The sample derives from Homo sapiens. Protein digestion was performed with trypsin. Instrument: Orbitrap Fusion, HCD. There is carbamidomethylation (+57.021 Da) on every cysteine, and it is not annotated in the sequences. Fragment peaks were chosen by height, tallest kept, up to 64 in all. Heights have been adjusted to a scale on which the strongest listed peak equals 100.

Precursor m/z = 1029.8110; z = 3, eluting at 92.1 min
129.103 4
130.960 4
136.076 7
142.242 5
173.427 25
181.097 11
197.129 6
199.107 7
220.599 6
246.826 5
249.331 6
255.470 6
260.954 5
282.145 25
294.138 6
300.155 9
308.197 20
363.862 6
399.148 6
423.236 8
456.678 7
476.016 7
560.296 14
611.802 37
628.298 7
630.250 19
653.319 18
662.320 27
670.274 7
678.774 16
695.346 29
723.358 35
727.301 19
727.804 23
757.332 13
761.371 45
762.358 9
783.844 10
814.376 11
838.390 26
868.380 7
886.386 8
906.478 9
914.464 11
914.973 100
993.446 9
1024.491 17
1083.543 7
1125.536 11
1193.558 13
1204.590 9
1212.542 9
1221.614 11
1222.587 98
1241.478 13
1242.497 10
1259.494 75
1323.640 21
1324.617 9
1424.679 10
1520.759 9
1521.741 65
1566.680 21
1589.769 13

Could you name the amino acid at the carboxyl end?
Arginine, written R.

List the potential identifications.
GPDETKEEEEDPPLPTTPTSVN(deam)YHFTR (99%)

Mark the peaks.
914.973 (y16++) | 1222.587 (y10) | 1259.494 (b11) | 1521.741 (y13) | 761.371 (y13++) | 611.802 (y10++) | 723.358 (y5) | 662.320 (y11++) | 838.390 (y6) | 282.145 (internal-PTT-H2O) | 727.804 (b13++ isotope) | 1323.640 (y11) | 1566.680 (b14) | 308.197 (internal-PPL) | 630.250 (b11++) | 727.301 (b13++) | 653.319 (y11-H2O++) | 1024.491 (y8) | 678.774 (b12++) | 560.296 (y4) | 1241.478 (b11-H2O) | 757.332 (b7) | 1125.536 (y9) | 181.097 (internal-PT-H2O) | 783.844 (b14++) | 1424.679 (y12) | 300.155 (internal-PTT) | 1204.590 (y10-H2O) | 886.386 (b8) | 423.236 (y3) | 670.274 (b12-NH3++) | 136.076 (Y immonium) | 199.107 (internal-PT) | 868.380 (b8-H2O) | 628.298 (b6) | 399.148 (b4)

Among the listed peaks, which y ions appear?
y3, y4, y5, y6, y8, y9, y10, y11, y12, y13 and y16.

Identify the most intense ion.
The peak at m/z 914.973 is the ion y16++, which here means the last 16 residues (PPLPTTPTSVNYHFTR), charge 2+.